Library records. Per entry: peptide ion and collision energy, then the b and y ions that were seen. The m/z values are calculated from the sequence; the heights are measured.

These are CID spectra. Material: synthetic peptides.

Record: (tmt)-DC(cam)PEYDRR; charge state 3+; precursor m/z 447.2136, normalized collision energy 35
m/z 166.114 rel 999 assignment y2++
m/z 175.119 rel 210 assignment y1
m/z 223.627 rel 20 assignment y3++
m/z 305.159 rel 549 assignment y4++
m/z 331.220 rel 140 assignment y2
m/z 345.197 rel 559 assignment b1
m/z 369.680 rel 140 assignment y5++
m/z 418.206 rel 290 assignment y6++
m/z 498.222 rel 949 assignment y7++
m/z 505.228 rel 500 assignment b2
m/z 583.261 rel 230 assignment b7++
m/z 602.281 rel 10 assignment b3
m/z 609.310 rel 80 assignment y4
m/z 731.323 rel 220 assignment b4
m/z 738.353 rel 80 assignment y5
m/z 1009.413 rel 480 assignment b6

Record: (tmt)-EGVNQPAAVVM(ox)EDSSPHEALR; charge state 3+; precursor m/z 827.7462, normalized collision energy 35
m/z 288.203 rel 33 assignment y2
m/z 313.174 rel 33 assignment y5++
m/z 359.240 rel 266 assignment y3
m/z 361.701 rel 67 assignment y6++
m/z 416.234 rel 100 assignment b2
m/z 448.733 rel 67 assignment y8++
m/z 488.283 rel 166 assignment y4
m/z 515.303 rel 200 assignment b3
m/z 570.768 rel 67 assignment y10++
m/z 625.342 rel 100 assignment y5
m/z 629.346 rel 200 assignment b4
m/z 644.285 rel 266 assignment y11++
m/z 693.820 rel 300 assignment y12++
m/z 722.394 rel 766 assignment y6
m/z 743.354 rel 166 assignment y13++
m/z 757.404 rel 999 assignment b5
m/z 778.872 rel 166 assignment y14++
m/z 809.426 rel 566 assignment y7
m/z 814.391 rel 100 assignment y15++
m/z 854.457 rel 67 assignment b6
m/z 862.917 rel 166 assignment y16++
m/z 896.458 rel 266 assignment y8
m/z 925.494 rel 266 assignment b7
m/z 926.947 rel 67 assignment y17++
m/z 983.968 rel 100 assignment y18++
m/z 996.531 rel 533 assignment b8
m/z 997.478 rel 400 assignment b17++
m/z 1011.485 rel 366 assignment y9
m/z 1061.999 rel 400 assignment b18++
m/z 1095.600 rel 699 assignment b9
m/z 1097.518 rel 200 assignment b19++
m/z 1140.528 rel 433 assignment y10
m/z 1154.060 rel 633 assignment b20++
m/z 1194.668 rel 400 assignment b10
m/z 1287.563 rel 433 assignment y11
m/z 1341.703 rel 33 assignment b11
m/z 1386.632 rel 233 assignment y12
m/z 1470.746 rel 33 assignment b12
m/z 1485.700 rel 33 assignment y13
m/z 1585.773 rel 67 assignment b13

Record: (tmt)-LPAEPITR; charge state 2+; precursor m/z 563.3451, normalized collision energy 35
m/z 175.119 rel 40 assignment y1
m/z 343.254 rel 539 assignment b1
m/z 392.222 rel 10 assignment y7++
m/z 440.307 rel 10 assignment b2
m/z 486.303 rel 579 assignment y4
m/z 511.344 rel 40 assignment b3
m/z 615.346 rel 10 assignment y5
m/z 640.387 rel 529 assignment b4
m/z 686.383 rel 20 assignment y6
m/z 783.436 rel 999 assignment y7
m/z 850.524 rel 90 assignment b6
m/z 951.571 rel 40 assignment b7

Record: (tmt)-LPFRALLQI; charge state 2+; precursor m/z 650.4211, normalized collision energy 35
m/z 260.160 rel 10 assignment y2
m/z 343.254 rel 360 assignment b1
m/z 372.242 rel 50 assignment b4++
m/z 373.245 rel 10 assignment y3
m/z 407.760 rel 20 assignment b5++
m/z 464.303 rel 60 assignment b6++
m/z 520.845 rel 130 assignment b7++
m/z 584.874 rel 999 assignment b8++
m/z 587.375 rel 30 assignment b3
m/z 713.467 rel 10 assignment y6
m/z 743.477 rel 10 assignment b4
m/z 814.514 rel 10 assignment b5
m/z 860.535 rel 10 assignment y7
m/z 927.598 rel 30 assignment b6
m/z 957.588 rel 989 assignment y8
m/z 1040.682 rel 80 assignment b7
m/z 1168.740 rel 10 assignment b8

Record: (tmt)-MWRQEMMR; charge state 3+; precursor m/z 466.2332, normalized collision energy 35
m/z 175.119 rel 386 assignment y1
m/z 306.159 rel 102 assignment y2
m/z 347.654 rel 23 assignment y5++
m/z 352.199 rel 465 assignment b3++
m/z 361.211 rel 307 assignment b1
m/z 416.228 rel 965 assignment b4++
m/z 425.705 rel 91 assignment y6++
m/z 437.200 rel 465 assignment y3
m/z 480.750 rel 431 assignment b5++
m/z 518.744 rel 238 assignment y7++
m/z 546.270 rel 885 assignment b6++
m/z 547.290 rel 340 assignment b2
m/z 566.242 rel 284 assignment y4
m/z 611.790 rel 999 assignment b7++
m/z 694.301 rel 295 assignment y5
m/z 703.391 rel 45 assignment b3
m/z 1091.533 rel 23 assignment b6

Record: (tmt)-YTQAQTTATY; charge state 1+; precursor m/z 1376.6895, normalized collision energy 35
m/z 393.234 rel 20 assignment b1
m/z 494.281 rel 60 assignment b2
m/z 622.340 rel 220 assignment b3
m/z 684.320 rel 20 assignment y6
m/z 693.377 rel 250 assignment b4
m/z 821.435 rel 529 assignment b5
m/z 922.483 rel 430 assignment b6
m/z 984.463 rel 10 assignment y9
m/z 1023.531 rel 569 assignment b7
m/z 1094.568 rel 779 assignment b8
m/z 1195.616 rel 999 assignment b9

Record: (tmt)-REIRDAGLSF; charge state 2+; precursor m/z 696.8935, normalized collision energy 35
m/z 253.118 rel 50 assignment y2
m/z 386.271 rel 210 assignment b1
m/z 450.267 rel 999 assignment b5++
m/z 485.785 rel 60 assignment b6++
m/z 494.261 rel 40 assignment y5
m/z 504.261 rel 60 assignment y9++
m/z 514.296 rel 130 assignment b7++
m/z 515.314 rel 210 assignment b2
m/z 570.838 rel 130 assignment b8++
m/z 609.288 rel 120 assignment y6
m/z 614.354 rel 629 assignment b9++
m/z 628.398 rel 70 assignment b3
m/z 765.389 rel 30 assignment y7
m/z 784.499 rel 110 assignment b4
m/z 878.473 rel 320 assignment y8
m/z 899.526 rel 80 assignment b5
m/z 1007.516 rel 170 assignment y9

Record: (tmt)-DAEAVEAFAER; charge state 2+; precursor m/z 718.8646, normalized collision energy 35
m/z 304.162 rel 20 assignment y2
m/z 345.197 rel 591 assignment b1
m/z 375.199 rel 31 assignment y3
m/z 416.234 rel 245 assignment b2
m/z 522.267 rel 122 assignment y4
m/z 545.277 rel 612 assignment b3
m/z 546.770 rel 112 assignment y10++
m/z 593.304 rel 999 assignment y5
m/z 616.314 rel 846 assignment b4
m/z 821.415 rel 235 assignment y7
m/z 844.425 rel 989 assignment b6
m/z 892.452 rel 591 assignment y8
m/z 915.462 rel 601 assignment b7
m/z 1021.495 rel 275 assignment y9
m/z 1062.531 rel 336 assignment b8
m/z 1092.532 rel 816 assignment y10
m/z 1133.568 rel 184 assignment b9
m/z 1262.610 rel 306 assignment b10

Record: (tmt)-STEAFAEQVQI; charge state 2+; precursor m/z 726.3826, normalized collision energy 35
m/z 260.160 rel 226 assignment y2
m/z 359.229 rel 161 assignment y3
m/z 487.287 rel 129 assignment y4
m/z 547.292 rel 709 assignment b3
m/z 616.330 rel 64 assignment y5
m/z 618.330 rel 258 assignment b4
m/z 687.367 rel 193 assignment y6
m/z 765.398 rel 354 assignment b5
m/z 834.436 rel 97 assignment y7
m/z 836.435 rel 419 assignment b6
m/z 905.473 rel 64 assignment y8
m/z 965.478 rel 387 assignment b7
m/z 1093.536 rel 387 assignment b8
m/z 1192.605 rel 999 assignment b9

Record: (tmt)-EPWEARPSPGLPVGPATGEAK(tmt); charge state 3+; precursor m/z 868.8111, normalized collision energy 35
m/z 359.213 rel 280 assignment b1
m/z 376.276 rel 160 assignment y1
m/z 447.313 rel 160 assignment y2
m/z 451.761 rel 20 assignment y7++
m/z 480.272 rel 20 assignment y8++
m/z 499.766 rel 50 assignment b6++
m/z 548.293 rel 10 assignment b7++
m/z 576.355 rel 40 assignment y3
m/z 578.332 rel 120 assignment y10++
m/z 591.809 rel 10 assignment b8++
m/z 633.377 rel 110 assignment y4
m/z 634.874 rel 50 assignment y11++
m/z 640.335 rel 30 assignment b9++
m/z 642.345 rel 40 assignment b3
m/z 663.385 rel 20 assignment y12++
m/z 668.846 rel 50 assignment b10++
m/z 711.911 rel 170 assignment y13++
m/z 725.388 rel 170 assignment b11++
m/z 734.425 rel 150 assignment y5
m/z 755.427 rel 20 assignment y14++
m/z 771.387 rel 150 assignment b4
m/z 773.914 rel 90 assignment b12++
m/z 803.954 rel 310 assignment y15++
m/z 805.462 rel 120 assignment y6
m/z 823.449 rel 210 assignment b13++
m/z 842.425 rel 120 assignment b5
m/z 851.959 rel 250 assignment b14++
m/z 882.004 rel 40 assignment y16++
m/z 900.486 rel 30 assignment b15++
m/z 902.514 rel 210 assignment y7
m/z 917.523 rel 490 assignment y17++
m/z 936.004 rel 60 assignment b16++
m/z 959.536 rel 180 assignment y8
m/z 982.044 rel 70 assignment y18++
m/z 986.528 rel 30 assignment b17++
m/z 998.526 rel 30 assignment b6
m/z 1058.604 rel 50 assignment y9
m/z 1075.084 rel 20 assignment y19++
m/z 1079.560 rel 120 assignment b19++
m/z 1095.578 rel 30 assignment b7
m/z 1115.079 rel 110 assignment b20++
m/z 1123.610 rel 999 assignment y20++
m/z 1155.657 rel 160 assignment y10
m/z 1268.741 rel 20 assignment y11
m/z 1336.685 rel 20 assignment b10
m/z 1422.815 rel 30 assignment y13
m/z 1449.769 rel 40 assignment b11
m/z 1606.900 rel 20 assignment y15
m/z 1645.890 rel 10 assignment b13
m/z 1702.911 rel 10 assignment b14
m/z 1799.964 rel 10 assignment b15

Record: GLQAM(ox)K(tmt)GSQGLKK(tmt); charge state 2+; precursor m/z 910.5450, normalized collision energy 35
m/z 299.171 rel 60 assignment b3
m/z 370.208 rel 20 assignment b4
m/z 376.276 rel 160 assignment y1
m/z 445.287 rel 10 assignment y6++
m/z 466.265 rel 70 assignment b7++
m/z 504.371 rel 10 assignment y2
m/z 517.244 rel 30 assignment b5
m/z 602.321 rel 20 assignment b10++
m/z 617.455 rel 10 assignment y3
m/z 652.427 rel 519 assignment y8++
m/z 658.863 rel 20 assignment b11++
m/z 674.476 rel 20 assignment y4
m/z 722.911 rel 250 assignment b12++
m/z 725.944 rel 759 assignment y9++
m/z 761.463 rel 999 assignment y10++
m/z 802.535 rel 30 assignment y5
m/z 825.492 rel 120 assignment y11++
m/z 874.502 rel 110 assignment b6
m/z 882.034 rel 549 assignment y12++
m/z 889.567 rel 80 assignment y6
m/z 931.523 rel 60 assignment b7
m/z 1018.555 rel 30 assignment b8
m/z 1146.614 rel 10 assignment b9
m/z 1303.846 rel 320 assignment y8
m/z 1316.719 rel 10 assignment b11
m/z 1444.814 rel 60 assignment b12
m/z 1450.882 rel 210 assignment y9
m/z 1521.919 rel 290 assignment y10

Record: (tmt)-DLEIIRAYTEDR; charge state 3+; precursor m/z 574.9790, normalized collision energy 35
m/z 175.119 rel 100 assignment y1
m/z 290.146 rel 230 assignment y2
m/z 345.197 rel 60 assignment b1
m/z 458.281 rel 50 assignment b2
m/z 485.300 rel 110 assignment b6++
m/z 512.265 rel 30 assignment y8++
m/z 520.236 rel 50 assignment y4
m/z 568.807 rel 120 assignment y9++
m/z 587.324 rel 170 assignment b3
m/z 602.350 rel 60 assignment b8++
m/z 633.328 rel 20 assignment y10++
m/z 652.874 rel 60 assignment b9++
m/z 683.299 rel 60 assignment y5
m/z 689.870 rel 200 assignment y11++
m/z 700.408 rel 120 assignment b4
m/z 717.396 rel 939 assignment b10++
m/z 754.337 rel 90 assignment y6
m/z 774.909 rel 999 assignment b11++
m/z 813.492 rel 30 assignment b5
m/z 1023.522 rel 10 assignment y8